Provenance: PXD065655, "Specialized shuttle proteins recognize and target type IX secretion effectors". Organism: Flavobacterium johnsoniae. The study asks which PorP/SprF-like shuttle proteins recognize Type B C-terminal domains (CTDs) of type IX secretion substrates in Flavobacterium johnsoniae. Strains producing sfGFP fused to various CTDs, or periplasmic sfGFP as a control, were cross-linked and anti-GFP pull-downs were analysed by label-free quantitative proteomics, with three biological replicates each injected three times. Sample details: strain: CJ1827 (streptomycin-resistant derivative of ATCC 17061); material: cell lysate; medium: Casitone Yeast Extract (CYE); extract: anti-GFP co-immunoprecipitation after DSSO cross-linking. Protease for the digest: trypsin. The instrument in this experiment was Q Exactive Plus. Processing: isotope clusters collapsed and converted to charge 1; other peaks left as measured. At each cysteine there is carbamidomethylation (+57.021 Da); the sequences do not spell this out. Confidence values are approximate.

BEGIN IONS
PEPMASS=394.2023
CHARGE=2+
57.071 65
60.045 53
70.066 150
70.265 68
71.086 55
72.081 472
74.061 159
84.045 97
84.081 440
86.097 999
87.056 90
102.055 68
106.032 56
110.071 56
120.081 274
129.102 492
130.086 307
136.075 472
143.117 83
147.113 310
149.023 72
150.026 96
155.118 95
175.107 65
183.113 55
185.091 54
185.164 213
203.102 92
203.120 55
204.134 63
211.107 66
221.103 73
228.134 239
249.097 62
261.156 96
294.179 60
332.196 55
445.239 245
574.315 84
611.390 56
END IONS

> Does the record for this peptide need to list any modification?
Negative.

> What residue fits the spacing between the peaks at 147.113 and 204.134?
The match is glycine (G): gap 57.021, residue mass 57.021.

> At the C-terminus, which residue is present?
Lysine (K).

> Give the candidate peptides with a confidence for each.
TTFAYGK
Reliability: 0.90

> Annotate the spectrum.
a1 at 74.061, K-NH3 immonium at 84.081, F immonium at 120.081, y1-H2O at 129.102, y1-NH3 at 130.086, Y immonium at 136.075, y1 at 147.113, a2 at 175.107, b2-H2O at 185.091, b2 at 203.102, y2 at 204.134, y4-NH3++ at 211.107

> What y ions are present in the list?
y1 and y2.

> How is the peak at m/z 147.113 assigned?
The identity of the m/z 147.113 peak is y1: the last residue (K), charge 1+.